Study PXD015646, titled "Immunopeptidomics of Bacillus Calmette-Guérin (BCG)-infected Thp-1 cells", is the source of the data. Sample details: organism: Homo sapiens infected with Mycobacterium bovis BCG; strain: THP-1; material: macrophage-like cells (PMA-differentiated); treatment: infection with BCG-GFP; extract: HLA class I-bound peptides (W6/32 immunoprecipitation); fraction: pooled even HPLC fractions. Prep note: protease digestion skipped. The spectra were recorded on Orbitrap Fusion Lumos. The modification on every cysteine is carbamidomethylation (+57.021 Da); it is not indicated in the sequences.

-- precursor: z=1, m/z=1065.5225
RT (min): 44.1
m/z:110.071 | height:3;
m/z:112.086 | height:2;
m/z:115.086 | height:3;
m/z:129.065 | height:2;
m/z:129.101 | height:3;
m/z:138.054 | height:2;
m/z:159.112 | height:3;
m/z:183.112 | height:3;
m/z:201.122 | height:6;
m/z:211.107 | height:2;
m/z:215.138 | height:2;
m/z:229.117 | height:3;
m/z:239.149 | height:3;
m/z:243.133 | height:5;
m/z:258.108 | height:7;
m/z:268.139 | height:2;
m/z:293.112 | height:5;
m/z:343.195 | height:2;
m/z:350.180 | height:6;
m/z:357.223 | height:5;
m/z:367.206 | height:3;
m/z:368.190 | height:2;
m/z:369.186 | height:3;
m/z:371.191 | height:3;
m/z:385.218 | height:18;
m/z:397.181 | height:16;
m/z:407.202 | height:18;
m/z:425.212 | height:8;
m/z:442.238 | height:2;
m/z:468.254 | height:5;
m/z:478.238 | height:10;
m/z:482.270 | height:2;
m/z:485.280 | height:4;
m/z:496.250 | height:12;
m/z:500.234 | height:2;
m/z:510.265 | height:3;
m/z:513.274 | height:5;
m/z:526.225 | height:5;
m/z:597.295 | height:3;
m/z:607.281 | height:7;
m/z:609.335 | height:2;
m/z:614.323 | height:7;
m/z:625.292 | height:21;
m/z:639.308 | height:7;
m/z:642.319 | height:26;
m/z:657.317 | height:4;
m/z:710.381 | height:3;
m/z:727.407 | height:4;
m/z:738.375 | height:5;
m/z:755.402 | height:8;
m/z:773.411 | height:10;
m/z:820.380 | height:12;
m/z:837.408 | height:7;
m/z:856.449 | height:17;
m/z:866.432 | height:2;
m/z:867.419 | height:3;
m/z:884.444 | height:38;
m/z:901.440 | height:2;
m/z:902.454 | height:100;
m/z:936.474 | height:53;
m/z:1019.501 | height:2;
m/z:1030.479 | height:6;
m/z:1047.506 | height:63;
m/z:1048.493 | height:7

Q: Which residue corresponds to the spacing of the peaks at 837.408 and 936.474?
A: The peaks are 99.066 apart, matching valine (V) with residue mass 99.068.

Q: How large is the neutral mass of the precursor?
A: 1064.515 Da; that is (m/z − 1.00728) times 1.

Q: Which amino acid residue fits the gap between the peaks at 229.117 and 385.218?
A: The two peaks differ by 156.101; this matches arginine (R), residue mass 156.101.

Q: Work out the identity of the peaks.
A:
| m/z | ion |
|---|---|
| 837.41 | y(7) |
| 936.47 | y(8) +V |
| 229.12 | b(2) +EV |
| 385.22 | b(3) +R |
| 442.24 | b(4) +G |
| 513.27 | b(5) +A |
| 642.32 | b(6) +E |
| 755.40 | b(7) +I |
| 884.44 | b(8) +E |
| 293.11 | y(2)-18 |
| 820.38 | y(7)-17 |
| 425.21 | b(4)-17 |
| 496.25 | b(5)-17 |
| 625.29 | b(6)-17 |
| 738.38 | b(7)-17 |
| 866.43 | b(8)-18 |
| 867.42 | b(8)-17 |
| 201.12 | a(2) |
| 357.22 | a(3) |
| 485.28 | a(5) |
| 614.32 | a(6) |
| 727.41 | a(7) |
| 856.45 | a(8) |
| 1047.51 | prec-18 |
| 1048.49 | prec-17 |
| 129.07 | internal-GA |
| 215.14 | internal-EI-28 |
| 243.13 | internal-EI |
| 258.11 | internal-GAE |
| 371.19 | internal-GAEI |
| 112.09 | immonium R-17 |

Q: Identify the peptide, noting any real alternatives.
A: EVRGAEIEY
Probability: 0.99

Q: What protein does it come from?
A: Myeloid-derived growth factor (MYDGF, Q969H8, Homo sapiens), residues 111 to 119.

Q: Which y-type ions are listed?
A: y7 and y8.

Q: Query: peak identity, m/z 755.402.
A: The peak at m/z 755.402 is assigned to b(7), which represents the first 7 residues (EVRGAEI), charge 1+.